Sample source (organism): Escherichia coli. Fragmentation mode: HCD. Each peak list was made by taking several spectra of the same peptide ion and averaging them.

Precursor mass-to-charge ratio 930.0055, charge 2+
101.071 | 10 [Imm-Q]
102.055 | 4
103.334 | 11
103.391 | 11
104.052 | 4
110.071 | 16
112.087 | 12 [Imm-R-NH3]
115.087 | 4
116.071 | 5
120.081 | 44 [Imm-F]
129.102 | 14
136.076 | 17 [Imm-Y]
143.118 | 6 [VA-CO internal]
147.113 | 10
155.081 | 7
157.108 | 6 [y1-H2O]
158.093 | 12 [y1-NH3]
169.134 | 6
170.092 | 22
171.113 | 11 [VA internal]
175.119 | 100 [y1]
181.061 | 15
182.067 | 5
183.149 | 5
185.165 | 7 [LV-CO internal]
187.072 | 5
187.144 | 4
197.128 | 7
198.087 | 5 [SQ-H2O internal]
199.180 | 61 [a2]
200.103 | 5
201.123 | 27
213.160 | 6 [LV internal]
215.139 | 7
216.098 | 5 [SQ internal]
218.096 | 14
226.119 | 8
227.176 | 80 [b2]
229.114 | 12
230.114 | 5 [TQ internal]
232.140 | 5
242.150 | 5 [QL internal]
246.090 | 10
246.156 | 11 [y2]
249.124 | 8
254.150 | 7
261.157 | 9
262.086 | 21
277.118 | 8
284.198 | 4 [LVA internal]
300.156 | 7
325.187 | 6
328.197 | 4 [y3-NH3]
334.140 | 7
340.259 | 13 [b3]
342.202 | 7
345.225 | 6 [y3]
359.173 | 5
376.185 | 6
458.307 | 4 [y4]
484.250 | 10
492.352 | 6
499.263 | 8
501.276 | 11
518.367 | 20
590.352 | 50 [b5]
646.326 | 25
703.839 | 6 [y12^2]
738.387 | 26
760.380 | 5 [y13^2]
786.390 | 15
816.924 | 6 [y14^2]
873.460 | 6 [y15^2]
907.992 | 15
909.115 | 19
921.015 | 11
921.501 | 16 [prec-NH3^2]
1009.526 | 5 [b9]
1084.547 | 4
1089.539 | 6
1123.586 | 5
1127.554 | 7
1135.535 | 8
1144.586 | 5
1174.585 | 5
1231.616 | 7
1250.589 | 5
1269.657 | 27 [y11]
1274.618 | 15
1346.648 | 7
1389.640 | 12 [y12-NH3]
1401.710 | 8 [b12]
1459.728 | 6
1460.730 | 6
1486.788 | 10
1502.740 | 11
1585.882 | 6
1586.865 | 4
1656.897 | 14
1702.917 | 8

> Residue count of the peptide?
Residue count: 16.

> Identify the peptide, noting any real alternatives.
ILILDFGSQYTQLVAR plus a sodium ion in place of a proton (+21.982 Da), site not determined, high, 99%

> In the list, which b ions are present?
b2, b3, b5, b9 and b12.